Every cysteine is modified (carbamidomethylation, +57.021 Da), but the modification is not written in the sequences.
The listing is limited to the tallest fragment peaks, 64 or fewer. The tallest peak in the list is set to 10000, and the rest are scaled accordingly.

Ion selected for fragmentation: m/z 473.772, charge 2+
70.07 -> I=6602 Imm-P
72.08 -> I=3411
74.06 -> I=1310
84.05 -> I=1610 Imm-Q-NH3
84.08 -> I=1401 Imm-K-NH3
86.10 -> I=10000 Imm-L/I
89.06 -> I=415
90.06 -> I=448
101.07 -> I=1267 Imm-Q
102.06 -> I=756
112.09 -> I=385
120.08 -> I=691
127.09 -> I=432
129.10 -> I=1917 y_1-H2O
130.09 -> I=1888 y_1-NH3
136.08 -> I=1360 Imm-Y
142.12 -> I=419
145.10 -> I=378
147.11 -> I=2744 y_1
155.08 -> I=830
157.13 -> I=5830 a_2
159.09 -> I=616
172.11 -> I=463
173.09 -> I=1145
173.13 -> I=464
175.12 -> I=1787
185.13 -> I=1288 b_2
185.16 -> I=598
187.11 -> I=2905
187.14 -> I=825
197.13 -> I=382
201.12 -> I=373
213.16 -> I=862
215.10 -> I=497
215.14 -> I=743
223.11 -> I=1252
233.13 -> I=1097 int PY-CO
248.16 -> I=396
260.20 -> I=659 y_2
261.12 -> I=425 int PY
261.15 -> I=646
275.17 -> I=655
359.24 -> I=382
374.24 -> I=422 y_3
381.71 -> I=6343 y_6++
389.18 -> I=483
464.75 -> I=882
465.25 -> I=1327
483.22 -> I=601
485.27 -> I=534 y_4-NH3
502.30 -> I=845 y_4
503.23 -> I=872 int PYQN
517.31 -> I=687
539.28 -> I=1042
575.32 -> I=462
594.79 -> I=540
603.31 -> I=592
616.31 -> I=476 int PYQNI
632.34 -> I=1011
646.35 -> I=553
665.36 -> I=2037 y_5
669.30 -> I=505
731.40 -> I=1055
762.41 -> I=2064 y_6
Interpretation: ALPYQNIK 0.99
PTMs: none
Elemental formula: C44H71N11O12
Protein: Peptidase, M19 family (MXAN_3638, Q1D698)
Residues: 197-204

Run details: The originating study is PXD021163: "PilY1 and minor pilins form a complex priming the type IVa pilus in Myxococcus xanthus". organism=Myxococcus xanthus DK 1622. Conditions of this sample: strain: DK1622 derivative. The sample was digested using trypsin. What were the spectra measured on? Q Exactive.